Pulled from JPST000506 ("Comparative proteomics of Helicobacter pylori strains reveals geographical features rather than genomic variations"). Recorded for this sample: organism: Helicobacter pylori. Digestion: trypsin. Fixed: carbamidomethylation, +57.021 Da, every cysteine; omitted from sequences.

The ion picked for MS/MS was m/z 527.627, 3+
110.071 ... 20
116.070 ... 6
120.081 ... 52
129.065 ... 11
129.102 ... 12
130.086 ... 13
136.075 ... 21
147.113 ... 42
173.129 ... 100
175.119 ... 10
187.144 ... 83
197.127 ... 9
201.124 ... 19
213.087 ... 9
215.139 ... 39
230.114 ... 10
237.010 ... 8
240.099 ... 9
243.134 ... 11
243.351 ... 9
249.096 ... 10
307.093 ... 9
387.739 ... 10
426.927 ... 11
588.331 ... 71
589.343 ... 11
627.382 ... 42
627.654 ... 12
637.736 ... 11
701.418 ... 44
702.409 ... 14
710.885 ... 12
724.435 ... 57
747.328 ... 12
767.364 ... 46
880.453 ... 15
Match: TIEHTANLLEQALK (90%)
Mods: none
Chemical formula: C69H117N19O23
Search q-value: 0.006
Annotation: 110.071 [imm H]; 129.102 [y1-H2O]; 130.086 [y1-NH3]; 147.113 [y1]; 187.144 [a2]; 197.127 [b2-H2O]; 215.139 [b2]; 243.134 [int IE]; 588.331 [y5]; 701.418 [y6]; 767.364 [b7]; 880.453 [b8]